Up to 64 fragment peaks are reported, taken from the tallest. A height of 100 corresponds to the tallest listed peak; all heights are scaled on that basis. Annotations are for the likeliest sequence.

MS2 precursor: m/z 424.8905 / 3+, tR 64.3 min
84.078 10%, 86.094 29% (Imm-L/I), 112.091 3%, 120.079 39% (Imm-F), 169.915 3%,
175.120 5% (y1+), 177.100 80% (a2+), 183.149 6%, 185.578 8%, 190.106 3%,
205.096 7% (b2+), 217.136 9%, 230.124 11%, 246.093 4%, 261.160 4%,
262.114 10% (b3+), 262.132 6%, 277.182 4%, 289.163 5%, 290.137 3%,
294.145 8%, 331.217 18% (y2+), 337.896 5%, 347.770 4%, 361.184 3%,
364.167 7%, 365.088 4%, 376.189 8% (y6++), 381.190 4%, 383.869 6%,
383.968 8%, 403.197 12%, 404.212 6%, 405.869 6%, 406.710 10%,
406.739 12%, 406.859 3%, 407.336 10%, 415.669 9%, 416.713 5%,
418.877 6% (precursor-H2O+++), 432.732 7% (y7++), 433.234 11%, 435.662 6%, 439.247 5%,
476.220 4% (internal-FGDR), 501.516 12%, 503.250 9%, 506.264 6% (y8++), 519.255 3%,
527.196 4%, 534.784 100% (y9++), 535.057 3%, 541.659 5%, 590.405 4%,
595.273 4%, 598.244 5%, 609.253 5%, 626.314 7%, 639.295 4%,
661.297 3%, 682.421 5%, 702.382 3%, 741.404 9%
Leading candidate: GFGFITFGDRR
How sure: firm, 98%
PTMs: none | Elemental formula: C59H85N17O15 | Precursor mass error: +6.7 ppm | Explained intensity: 51% | Source protein: Glycine-rich RNA-binding, abscisic acid-inducible protein (L484_017027, W9RWS5) | Location: 49-59 | Measured neutral mass: 1271.650 Da | Residues the ladder does not order: G1-F2, T6-D9

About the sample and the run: The sample was taken from Morus alba. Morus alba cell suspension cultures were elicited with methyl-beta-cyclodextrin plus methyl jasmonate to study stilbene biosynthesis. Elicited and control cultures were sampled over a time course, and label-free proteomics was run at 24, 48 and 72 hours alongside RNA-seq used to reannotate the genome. The sample: material: suspension culture cells; extract: total protein, phenol extraction, tryptic digest; time: 24 h. Proteolysis: trypsin. The instrument was 6550 iFunnel Q-TOF LC/MS, and the fragmentation method was CID.